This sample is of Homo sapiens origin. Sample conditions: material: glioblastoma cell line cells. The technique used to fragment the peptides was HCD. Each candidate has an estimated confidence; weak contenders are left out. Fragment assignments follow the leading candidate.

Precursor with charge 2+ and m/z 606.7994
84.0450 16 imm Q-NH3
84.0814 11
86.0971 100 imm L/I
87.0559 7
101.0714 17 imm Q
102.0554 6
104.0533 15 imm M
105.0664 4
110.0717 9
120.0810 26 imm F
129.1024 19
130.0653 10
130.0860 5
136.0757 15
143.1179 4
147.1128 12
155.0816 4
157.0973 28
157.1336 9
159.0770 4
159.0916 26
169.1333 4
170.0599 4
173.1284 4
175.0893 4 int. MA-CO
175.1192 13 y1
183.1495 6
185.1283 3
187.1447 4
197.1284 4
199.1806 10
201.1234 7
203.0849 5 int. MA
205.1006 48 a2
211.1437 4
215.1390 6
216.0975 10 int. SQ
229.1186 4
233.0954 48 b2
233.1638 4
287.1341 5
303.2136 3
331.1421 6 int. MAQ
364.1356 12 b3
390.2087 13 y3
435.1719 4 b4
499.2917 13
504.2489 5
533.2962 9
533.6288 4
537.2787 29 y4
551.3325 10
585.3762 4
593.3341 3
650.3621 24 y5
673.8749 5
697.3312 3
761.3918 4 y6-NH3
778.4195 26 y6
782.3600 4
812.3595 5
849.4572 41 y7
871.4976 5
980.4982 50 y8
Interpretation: TMMAQIFSQR
Chance of being right: 0.99
Molecular formula: C51H85N15O15S2
Theoretical neutral mass: 1211.5791 Da
Protein match: eIF-2-alpha kinase GCN2 (EIF2AK4, Q9P2K8)
Location: 1029-1038
Neutral mass: 1211.584 Da